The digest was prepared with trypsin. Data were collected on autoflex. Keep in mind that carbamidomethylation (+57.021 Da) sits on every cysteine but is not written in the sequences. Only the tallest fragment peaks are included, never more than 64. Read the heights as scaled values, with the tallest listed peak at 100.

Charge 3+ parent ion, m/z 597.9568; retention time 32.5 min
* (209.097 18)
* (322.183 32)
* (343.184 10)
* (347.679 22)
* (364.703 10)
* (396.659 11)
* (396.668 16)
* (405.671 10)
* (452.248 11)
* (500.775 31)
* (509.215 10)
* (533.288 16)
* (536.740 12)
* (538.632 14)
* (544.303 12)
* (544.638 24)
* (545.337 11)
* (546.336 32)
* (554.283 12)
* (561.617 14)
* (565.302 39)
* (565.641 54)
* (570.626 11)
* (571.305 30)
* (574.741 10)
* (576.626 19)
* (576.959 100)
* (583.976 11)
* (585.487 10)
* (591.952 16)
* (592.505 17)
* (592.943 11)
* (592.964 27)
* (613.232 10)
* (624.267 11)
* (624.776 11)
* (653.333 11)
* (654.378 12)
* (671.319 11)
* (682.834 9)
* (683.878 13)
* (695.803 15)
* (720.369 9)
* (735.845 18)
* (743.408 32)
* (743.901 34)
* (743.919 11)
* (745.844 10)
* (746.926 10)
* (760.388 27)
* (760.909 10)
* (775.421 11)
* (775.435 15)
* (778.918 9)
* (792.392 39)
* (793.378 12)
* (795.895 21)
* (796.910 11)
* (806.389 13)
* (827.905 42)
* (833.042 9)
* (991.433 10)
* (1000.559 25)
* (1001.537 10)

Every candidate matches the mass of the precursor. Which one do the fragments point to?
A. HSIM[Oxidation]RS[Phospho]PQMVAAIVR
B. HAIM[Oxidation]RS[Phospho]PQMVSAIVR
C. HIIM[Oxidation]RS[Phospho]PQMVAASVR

Answer: B
Matched b and y ions per candidate: 1 for A, 12 for B and 1 for C.

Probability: 99%
Assignments:
322.183,b(3)
347.679,b(6)-H3PO4++
396.668,b(6)++
452.248,y(8)++
500.775,y(9)++
509.215,b(8)++
545.337,y(5)
565.302,parent-H3PO4+++
565.641,parent-H3PO4+++ isotope
574.741,b(9)++
576.626,parent-CH4SO+++
591.952,parent-H2O+++
624.267,b(10)++
653.333,y(11)-H2O++
735.845,y(12)++
743.408,y(13)-H3PO4++
760.388,b(14)-H3PO4++
775.435,y(7)
778.918,y(14)-H3PO4++
792.392,y(13)++
827.905,y(14)++
1000.559,y(9)